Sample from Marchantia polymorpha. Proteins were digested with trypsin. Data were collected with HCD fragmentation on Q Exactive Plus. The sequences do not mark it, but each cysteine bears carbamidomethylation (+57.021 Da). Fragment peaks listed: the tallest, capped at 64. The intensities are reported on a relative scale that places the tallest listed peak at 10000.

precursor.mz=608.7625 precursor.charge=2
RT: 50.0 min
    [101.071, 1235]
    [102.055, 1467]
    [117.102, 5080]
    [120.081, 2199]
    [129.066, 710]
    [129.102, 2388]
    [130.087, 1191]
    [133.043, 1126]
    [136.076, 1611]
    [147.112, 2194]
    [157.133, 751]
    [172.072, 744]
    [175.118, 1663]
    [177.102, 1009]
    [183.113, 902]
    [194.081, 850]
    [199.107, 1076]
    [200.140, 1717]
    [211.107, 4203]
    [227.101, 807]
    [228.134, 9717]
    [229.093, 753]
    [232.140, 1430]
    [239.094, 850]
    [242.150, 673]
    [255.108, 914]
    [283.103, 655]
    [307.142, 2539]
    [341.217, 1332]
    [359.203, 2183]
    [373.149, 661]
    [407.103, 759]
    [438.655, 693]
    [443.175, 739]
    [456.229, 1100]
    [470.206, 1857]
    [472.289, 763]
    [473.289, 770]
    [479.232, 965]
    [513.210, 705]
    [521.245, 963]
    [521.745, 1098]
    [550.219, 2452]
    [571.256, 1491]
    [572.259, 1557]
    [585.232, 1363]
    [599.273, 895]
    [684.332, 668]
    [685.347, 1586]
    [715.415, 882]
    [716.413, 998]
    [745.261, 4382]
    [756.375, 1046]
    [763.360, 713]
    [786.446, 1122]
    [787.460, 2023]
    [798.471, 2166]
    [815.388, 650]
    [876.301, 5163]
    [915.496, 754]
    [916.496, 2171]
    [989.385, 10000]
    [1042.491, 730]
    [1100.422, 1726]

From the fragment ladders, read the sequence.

With a charge of 2+, the precursor at m/z 608.7625 amounts to 1215.510 Da as a neutral molecule.

y ions in order from the C-terminus, measured from water plus a proton (19.018):
y1 147.112: +128.094 = K
y2 307.142: +160.030 = C(+57.02)
y3 470.206: +163.064 = Y
y4 585.232: +115.026 = D
y5 745.261: +160.029 = C(+57.02)
y6 876.301: +131.040 = M
y7 989.385: +113.084 = L/I
From the end of the y ladder to the whole peptide (MH+): 227.13 = tentatively A + R, or L/I + N, or Q + V, order unknown

Series: b; read from: N-terminus; start: a proton (1.007):
b2 228.134: +227.127 = tentatively A + R, or L/I + N, or Q + V, order unknown
b3 341.217: +113.083 = L/I

From these steps alone: <227.127>LMCDYCK. Any L could be I.

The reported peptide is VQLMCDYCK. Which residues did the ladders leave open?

227.127 Da is VQ, whose residues add up to 227.127.
Calculated mass 1215.509 Da; observed 1215.510 Da.

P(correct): 0.99
Peaks accounted for: 101.071 -> immonium Q, 129.102 -> y1-H2O, 130.087 -> y1-NH3, 133.043 -> immonium C(cam), 136.076 -> immonium Y, 147.112 -> y1, 200.140 -> a2, 211.107 -> b2-NH3, 228.134 -> b2, 242.150 -> int(QL), 307.142 -> y2, 341.217 -> b3, 407.103 -> int(MCD), 438.655 -> y6^2, 470.206 -> y3, 550.219 -> y8-H2O^2, 585.232 -> y4, 745.261 -> y5, 876.301 -> y6, 989.385 -> y7, 1100.422 -> y8-NH3